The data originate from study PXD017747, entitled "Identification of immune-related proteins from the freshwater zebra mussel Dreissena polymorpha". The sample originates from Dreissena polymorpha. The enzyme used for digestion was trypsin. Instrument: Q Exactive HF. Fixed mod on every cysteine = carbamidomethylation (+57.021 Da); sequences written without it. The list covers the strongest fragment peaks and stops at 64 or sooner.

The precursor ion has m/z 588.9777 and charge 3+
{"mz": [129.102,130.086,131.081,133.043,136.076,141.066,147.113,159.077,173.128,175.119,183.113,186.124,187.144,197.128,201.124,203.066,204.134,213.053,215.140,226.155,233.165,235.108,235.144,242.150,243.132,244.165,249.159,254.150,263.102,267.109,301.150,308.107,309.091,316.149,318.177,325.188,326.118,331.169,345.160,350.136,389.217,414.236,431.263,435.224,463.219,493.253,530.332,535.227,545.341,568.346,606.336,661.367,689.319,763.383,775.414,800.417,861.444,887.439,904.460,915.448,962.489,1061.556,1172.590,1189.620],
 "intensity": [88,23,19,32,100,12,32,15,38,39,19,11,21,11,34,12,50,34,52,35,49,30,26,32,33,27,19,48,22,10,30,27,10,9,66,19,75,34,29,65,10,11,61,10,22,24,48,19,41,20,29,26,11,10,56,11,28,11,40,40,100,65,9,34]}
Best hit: ISDFLQVTNSDERLK
Match confidence: 99%
Theoretical neutral mass: 1763.9054 Da | Mass error: +3.3 ppm | Explained intensity: 31% | Bonds covered: 9 of 14 | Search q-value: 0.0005 | Protein match: Sulfotransferase domain-containing protein (DPMN_154542, A0A9D4J975) | Location: 211-225 | Taxon: Dreissena polymorpha | Precursor neutral mass: 1763.911 Da | Order taken from the database: I1-S2, N9-D11, E12-L14
Matched peaks:
129.102 → y1-H2O
130.086 → y1-NH3
147.113 → y1
173.128 → a2
183.113 → b2-H2O
201.124 → b2
316.149 → b3
350.136 → int(SDF)
389.217 → int(FLQ)
435.224 → a4
463.219 → b4
545.341 → y4
861.444 → y7
887.439 → b8-NH3
962.489 → y8
1061.556 → y9
1172.590 → y10-NH3
1189.620 → y10